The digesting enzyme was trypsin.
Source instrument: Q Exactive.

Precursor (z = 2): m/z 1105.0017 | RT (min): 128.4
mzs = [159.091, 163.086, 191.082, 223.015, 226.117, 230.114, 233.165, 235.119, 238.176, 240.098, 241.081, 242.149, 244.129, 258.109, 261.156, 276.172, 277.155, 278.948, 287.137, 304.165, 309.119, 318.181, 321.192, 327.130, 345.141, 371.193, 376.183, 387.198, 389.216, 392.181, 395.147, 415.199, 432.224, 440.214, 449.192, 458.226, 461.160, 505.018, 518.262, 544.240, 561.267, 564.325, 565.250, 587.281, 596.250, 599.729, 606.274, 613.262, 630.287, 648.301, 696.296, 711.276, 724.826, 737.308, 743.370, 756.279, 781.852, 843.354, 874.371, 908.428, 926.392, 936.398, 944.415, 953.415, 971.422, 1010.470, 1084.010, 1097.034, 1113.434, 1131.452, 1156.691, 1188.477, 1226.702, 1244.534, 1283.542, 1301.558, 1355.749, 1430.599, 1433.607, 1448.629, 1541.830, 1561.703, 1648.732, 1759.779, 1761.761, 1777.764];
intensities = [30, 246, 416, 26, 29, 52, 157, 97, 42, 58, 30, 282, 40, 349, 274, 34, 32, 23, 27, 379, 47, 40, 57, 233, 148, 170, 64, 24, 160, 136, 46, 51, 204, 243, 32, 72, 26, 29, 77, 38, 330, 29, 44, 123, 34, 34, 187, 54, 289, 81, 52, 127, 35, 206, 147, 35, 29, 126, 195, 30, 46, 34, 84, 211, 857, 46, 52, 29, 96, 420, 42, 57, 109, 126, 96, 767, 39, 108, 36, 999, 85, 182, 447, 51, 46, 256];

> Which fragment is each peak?
m/z 261.16: y2 +NK
m/z 376.18: y3 +D
m/z 606.27: y5 +TE
m/z 737.31: y6 +M
m/z 874.37: y7 +H
m/z 971.42: y8 +P
m/z 1131.45: y9 +C[Carbamidomethyl]
m/z 1244.53: y10 +L
m/z 1301.56: y11 +G
m/z 1448.63: y12 +F
m/z 724.83: y12++
m/z 1561.70: y13 +I
m/z 1648.73: y14 +S
m/z 1777.76: y15 +E
m/z 953.42: y16++ +Q
m/z 191.08: b1 +[Carbamyl]-F
m/z 304.17: b2 +I
m/z 432.22: b3 +Q
m/z 561.27: b4 +E
m/z 648.30: b5 +S
m/z 244.13: y2-NH3
m/z 1113.43: y9-H2O
m/z 1283.54: y11-H2O
m/z 1430.60: y12-H2O
m/z 1759.78: y15-H2O
m/z 944.42: y16-H2O++
m/z 415.20: b3-NH3
m/z 544.24: b4-NH3
m/z 630.29: b5-H2O
m/z 743.37: b6-H2O
m/z 908.43: b15-H2O++
m/z 163.09: a1
m/z 276.17: a2
m/z 230.11: QE-CO internal
m/z 235.12: PH internal
m/z 240.10: QE-H2O internal
m/z 242.15: IQ internal
m/z 258.11: QE internal
m/z 318.18: IFG internal
m/z 327.13: QES-H2O internal
m/z 345.14: QES internal
m/z 371.19: IQE internal
m/z 395.15: C[Carbamidomethyl]PH internal
m/z 458.23: IQES internal
m/z 596.25: PHMTE internal
m/z 711.28: PHMTED internal

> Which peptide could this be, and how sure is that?
[Carbamyl]-FIQESIFGLC[Carbamidomethyl]PHMTEDNK [0.90]

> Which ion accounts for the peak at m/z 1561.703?
m/z 1561.703 is due to y13, that is, the last 13 residues (IFGLCPHMTEDNK), charge 1+.

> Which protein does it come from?
Protein disulfide-isomerase A3 (Pdia3, P11598), residues 235 to 252.

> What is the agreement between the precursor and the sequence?
Against the calculated m/z of 1105.0063, the error is -4.1 ppm.